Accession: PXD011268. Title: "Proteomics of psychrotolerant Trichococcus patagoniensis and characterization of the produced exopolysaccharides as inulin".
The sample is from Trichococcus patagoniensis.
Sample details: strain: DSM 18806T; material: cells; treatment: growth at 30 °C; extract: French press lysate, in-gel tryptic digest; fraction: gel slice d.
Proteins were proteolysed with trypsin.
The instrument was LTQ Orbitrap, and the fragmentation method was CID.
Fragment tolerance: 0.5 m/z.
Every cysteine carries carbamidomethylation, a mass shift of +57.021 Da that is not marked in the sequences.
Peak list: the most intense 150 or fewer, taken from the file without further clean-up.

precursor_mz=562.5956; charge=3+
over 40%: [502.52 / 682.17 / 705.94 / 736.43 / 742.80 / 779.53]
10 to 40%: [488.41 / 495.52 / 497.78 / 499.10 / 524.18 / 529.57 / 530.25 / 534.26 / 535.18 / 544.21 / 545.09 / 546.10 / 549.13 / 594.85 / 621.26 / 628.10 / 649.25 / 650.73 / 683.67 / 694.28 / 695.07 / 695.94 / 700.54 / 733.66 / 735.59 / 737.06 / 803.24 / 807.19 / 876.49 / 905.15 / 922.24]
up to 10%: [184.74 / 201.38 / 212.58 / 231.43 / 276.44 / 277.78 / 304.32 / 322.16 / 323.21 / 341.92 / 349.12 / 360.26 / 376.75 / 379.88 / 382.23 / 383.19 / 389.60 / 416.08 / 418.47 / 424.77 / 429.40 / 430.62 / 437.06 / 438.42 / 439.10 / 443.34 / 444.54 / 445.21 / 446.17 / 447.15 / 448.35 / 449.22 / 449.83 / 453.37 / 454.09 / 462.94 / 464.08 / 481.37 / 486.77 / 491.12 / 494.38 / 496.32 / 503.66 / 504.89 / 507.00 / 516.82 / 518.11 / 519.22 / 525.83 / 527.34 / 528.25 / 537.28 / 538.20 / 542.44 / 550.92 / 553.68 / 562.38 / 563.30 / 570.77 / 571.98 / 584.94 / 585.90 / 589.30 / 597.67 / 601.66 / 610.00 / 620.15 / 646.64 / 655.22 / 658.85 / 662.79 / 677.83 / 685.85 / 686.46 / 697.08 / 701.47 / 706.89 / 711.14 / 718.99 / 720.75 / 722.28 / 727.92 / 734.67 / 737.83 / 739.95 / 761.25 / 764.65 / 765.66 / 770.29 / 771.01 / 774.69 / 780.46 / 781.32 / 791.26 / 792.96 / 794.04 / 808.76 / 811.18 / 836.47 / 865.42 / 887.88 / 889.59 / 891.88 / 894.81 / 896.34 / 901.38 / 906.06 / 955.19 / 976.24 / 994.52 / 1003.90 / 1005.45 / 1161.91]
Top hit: SNPEAEYNVSAFETK (near certain)
PTMs: none | Chemical formula: C73H108N18O28 | Precursor mass error: +4.1 ppm | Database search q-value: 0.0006 | From protein: UPF0298 protein C8U37_101231 (C8U37_101231, A0A2T5IRG8) | Location: 88-102 | Neutral mass: 1684.765 Da | Order taken from the database: S1-N2, E4-A5, Y7-N8, S10-A11, F12-K15
Ions assigned:
* 499.10 = b5
* 502.52 = b9^2+
* 524.18 = y4
* 529.57 = y9^2+
* 537.28 = b10-H2O^2+
* 628.10 = b6
* 682.17 = y6
* 694.28 = y12^2+
* 733.66 = y13-H2O^2+
* 742.80 = y13^2+
* 905.15 = b8
* 906.06 = b8 M+1